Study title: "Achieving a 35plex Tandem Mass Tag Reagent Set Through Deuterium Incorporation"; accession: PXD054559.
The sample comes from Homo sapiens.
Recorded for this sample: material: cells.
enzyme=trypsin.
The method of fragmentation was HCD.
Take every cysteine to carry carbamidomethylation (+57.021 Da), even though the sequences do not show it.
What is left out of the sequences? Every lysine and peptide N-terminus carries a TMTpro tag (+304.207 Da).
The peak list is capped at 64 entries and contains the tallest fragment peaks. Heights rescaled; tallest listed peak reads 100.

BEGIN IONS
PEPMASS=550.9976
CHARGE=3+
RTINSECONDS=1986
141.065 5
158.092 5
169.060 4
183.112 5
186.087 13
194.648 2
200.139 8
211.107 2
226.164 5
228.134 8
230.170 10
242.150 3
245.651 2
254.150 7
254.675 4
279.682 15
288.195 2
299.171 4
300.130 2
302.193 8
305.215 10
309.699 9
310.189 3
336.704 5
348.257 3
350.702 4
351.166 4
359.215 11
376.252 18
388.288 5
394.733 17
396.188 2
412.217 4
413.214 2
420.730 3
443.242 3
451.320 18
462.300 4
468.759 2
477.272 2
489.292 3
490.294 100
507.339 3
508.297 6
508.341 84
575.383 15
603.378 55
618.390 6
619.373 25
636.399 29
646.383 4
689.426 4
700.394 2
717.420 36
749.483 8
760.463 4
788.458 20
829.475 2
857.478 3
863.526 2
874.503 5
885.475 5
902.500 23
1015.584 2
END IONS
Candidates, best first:
  ANINANLQGK	99%
Mods: only the fixed ones | Elemental formula: C59[13C]14H125N17[15N]4O21 | Theoretical neutral mass: 1649.9710 Da | Intensity explained: 78% | Bonds covered: 9 of 9 | Source protein: RPA-related protein RADX (RADX, Q6NSI4) | Protein positions: 662-671 | Observed mass: 1649.971 Da | Residues whose order the peaks leave open: none
Peak annotations: 158.092 (int(NA-CO)); 186.087 (int(NA)); 200.139 (int(NI-CO)); 226.164 (y1^2+); 228.134 (int(NI)); 242.150 (int(LQ)); 254.675 (y2^2+); 299.171 (int(INA)); 300.130 (int(NAN)); 305.215 (intact tag); 310.189 (y3-NH3^2+); 348.257 (a1); 376.252 (b1); 413.214 (int(NINA)); 451.320 (y1); 462.300 (a2); 490.294 (b2); 508.341 (y2); 575.383 (a3); 603.378 (b3); 618.390 (y3-H2O); 619.373 (y3-NH3); 636.399 (y3); 689.426 (a4); 700.394 (b4-NH3); 717.420 (b4); 749.483 (y4); 760.463 (a5); 788.458 (b5); 863.526 (y5); 874.503 (a6); 885.475 (b6-NH3); 902.500 (b6); 1015.584 (b7)